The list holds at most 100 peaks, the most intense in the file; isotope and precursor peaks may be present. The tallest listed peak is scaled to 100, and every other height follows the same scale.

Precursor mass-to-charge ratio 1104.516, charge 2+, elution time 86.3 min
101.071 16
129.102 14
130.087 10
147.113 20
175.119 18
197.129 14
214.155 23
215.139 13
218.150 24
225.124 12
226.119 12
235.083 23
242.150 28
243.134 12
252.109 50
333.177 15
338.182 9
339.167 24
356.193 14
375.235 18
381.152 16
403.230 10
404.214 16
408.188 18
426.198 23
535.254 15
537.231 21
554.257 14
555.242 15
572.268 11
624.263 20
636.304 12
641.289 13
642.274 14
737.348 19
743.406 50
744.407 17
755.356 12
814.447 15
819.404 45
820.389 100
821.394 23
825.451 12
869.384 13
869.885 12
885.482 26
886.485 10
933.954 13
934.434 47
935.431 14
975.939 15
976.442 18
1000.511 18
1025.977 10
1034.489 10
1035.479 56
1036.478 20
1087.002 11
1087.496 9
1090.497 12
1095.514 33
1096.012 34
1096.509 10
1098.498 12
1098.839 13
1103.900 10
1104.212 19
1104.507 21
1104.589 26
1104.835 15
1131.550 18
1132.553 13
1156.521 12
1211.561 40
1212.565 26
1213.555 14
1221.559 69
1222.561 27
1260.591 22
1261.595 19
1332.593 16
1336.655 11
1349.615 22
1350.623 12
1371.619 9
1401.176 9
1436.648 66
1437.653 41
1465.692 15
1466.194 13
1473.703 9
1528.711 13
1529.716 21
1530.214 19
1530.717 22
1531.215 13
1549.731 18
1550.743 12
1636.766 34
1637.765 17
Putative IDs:
#1 QLNSESLSQWTNPSTMAN[+0.9840]AK, firm, 99%
Modified residues: deamidation on N18 | Chemical formula: C92H146N26O35S | Matched intensity: 51% | Bond coverage: 16 of 19 | Species: Homo sapiens
Peak assignments:
y8	820.389
y11	1221.559
y13	1436.648
y10	1035.479
y9	934.434
y13 isotope	1437.653
precursor-H2O++ isotope	1096.012
y15	1636.766
precursor-H2O++	1095.514
b2	242.150
y11 isotope	1222.561
b3-NH3	339.167
y2	218.150
a2	214.155
b4-NH3	426.198
y8 isotope	821.394
y12	1349.615
y10 isotope	1036.478
y1	147.113
y14	1549.731
y15 isotope	1637.765
y4	404.214
a1	101.071
y12-NH3	1332.593
y5	535.254
b5-NH3	555.242
y3	333.177
y1-H2O	129.102
b5-H2O	554.257
y9 isotope	935.431
b3	356.193
b6-NH3	642.274
b6-H2O	641.289
b10-NH3	1156.521
y6	636.304
b2-NH3	225.124
y12 isotope	1350.623
b7-NH3	755.356
y14 isotope	1550.743
b5	572.268
precursor-H2O++ 2nd isotope	1096.509
y1-NH3	130.087
b3-H2O	338.182
b12-NH3	1371.619

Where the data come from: Organism: Homo sapiens. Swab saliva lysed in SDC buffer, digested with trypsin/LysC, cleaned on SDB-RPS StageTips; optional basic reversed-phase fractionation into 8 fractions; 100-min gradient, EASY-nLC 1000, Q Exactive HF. Sample details: material: saliva; clinical group: healthy; fraction: 6. Protease: trypsin. Fragmentation = HCD.